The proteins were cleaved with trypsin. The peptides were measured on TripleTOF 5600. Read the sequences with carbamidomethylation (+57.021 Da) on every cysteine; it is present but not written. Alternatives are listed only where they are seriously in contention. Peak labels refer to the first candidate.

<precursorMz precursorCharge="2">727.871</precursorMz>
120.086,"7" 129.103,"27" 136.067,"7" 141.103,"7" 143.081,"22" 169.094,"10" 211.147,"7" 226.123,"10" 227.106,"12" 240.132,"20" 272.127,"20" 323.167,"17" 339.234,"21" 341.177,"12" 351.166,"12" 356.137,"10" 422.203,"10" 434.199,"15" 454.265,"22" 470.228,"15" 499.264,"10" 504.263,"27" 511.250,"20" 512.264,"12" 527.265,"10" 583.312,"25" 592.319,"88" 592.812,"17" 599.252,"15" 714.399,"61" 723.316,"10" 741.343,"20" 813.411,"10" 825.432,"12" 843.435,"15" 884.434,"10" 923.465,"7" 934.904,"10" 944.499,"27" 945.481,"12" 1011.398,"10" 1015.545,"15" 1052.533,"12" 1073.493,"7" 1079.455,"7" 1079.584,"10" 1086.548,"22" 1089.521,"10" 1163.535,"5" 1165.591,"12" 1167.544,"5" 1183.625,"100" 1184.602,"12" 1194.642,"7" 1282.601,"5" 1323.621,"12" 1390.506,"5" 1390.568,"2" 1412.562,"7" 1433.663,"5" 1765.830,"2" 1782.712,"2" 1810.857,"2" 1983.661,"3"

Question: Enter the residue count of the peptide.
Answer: 14 residues.

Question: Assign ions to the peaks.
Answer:
ion	m/z
y4	504.263
y6 +PL	714.399
y7 +E	843.435
y8 +T	944.499
y9 +A	1015.545
y10 +A	1086.548
y11 +P	1183.625
y11++	592.319
b2 +AA	143.081
b3 +E	272.127
b6 +PAA	511.250
b8 +TE	741.343
b11 +PLK	1079.584
b13 +DE	1323.621
y7-H2O	825.432
y9-H2O++	499.264
y11-H2O	1165.591
y11-H2O++	583.312
b4-H2O	351.166
b5-H2O	422.203
int PAA	240.132
int PLKD	454.265
int PAATE	470.228

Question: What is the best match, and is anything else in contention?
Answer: AAEPAATEPLKDEL 0.99

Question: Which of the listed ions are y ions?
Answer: y4, y6, y7, y8, y9, y10 and y11.

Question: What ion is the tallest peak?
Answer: The peak at m/z 1183.625 is y11: the last 11 residues (PAATEPLKDEL), charge 1+.